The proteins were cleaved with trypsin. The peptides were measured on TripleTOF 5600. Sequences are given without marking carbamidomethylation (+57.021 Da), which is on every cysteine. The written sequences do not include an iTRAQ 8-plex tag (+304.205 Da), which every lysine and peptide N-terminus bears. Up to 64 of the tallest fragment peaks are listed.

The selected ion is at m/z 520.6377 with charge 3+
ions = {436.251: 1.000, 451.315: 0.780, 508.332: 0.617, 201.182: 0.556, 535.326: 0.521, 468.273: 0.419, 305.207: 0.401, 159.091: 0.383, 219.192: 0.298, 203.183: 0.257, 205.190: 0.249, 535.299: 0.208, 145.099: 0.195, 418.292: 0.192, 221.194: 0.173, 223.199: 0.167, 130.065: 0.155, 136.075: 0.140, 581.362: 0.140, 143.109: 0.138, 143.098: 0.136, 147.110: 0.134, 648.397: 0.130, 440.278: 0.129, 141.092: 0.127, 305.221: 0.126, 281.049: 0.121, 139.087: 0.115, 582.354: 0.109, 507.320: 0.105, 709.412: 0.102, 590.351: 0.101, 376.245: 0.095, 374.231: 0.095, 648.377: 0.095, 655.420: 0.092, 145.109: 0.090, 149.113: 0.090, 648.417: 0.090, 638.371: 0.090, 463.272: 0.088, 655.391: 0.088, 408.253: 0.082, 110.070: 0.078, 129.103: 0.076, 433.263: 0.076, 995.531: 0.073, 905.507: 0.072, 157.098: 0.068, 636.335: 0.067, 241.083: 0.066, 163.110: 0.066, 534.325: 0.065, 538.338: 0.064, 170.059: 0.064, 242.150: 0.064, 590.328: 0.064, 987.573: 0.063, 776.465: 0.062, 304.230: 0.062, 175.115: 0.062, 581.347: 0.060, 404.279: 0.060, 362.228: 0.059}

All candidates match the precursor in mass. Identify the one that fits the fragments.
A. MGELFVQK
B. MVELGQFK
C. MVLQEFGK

It's C: MVLQEFGK. Tally of matched b and y ions: 3 for A, 3 for B and 8 for C.

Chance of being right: 99%
Fragment ions:
408.25 a1
436.25 b1
451.32 y1
507.32 a2
508.33 y2
535.33 b2
638.37 y3-NH3
648.40 b3
655.42 y3
776.47 b4
905.51 b5